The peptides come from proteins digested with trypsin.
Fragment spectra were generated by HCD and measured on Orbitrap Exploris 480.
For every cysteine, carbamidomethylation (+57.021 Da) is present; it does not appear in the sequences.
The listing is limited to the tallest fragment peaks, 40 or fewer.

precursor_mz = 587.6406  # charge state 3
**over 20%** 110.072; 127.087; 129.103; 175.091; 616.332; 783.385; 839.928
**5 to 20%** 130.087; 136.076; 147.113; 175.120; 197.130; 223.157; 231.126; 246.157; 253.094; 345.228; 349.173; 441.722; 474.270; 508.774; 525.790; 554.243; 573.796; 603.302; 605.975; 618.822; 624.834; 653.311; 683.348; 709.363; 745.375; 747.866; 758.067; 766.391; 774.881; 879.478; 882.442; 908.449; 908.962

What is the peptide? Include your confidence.
HDMLGVLLHEPVASDK
Conf.: 99%
Competing matches: -

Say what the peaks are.
147.113 is y1; 349.173 is y3; 175.091 is y3(2+); 616.332 is y6; 745.375 is y7; 882.442 is y8; 441.722 is y8(2+); 253.094 is b2; 554.243 is b5; 653.311 is b6; 766.391 is b7; 879.478 is b8; 508.774 is b9(2+); 129.103 is y1-H2O; 130.087 is y1-NH3; 110.072 is H immonium

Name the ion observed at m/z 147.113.
What appears at m/z 147.113 is y1, namely the last residue (K), charge 1+.

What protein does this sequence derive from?
Calsequestrin (LOC110091118, A0A6J0VJ48, Pogona vitticeps), residues 49 to 64.

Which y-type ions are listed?
y1, y3, y6, y7 and y8.

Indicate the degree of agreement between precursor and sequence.
The m/z calculates to 587.6382, so the error is +4.1 ppm.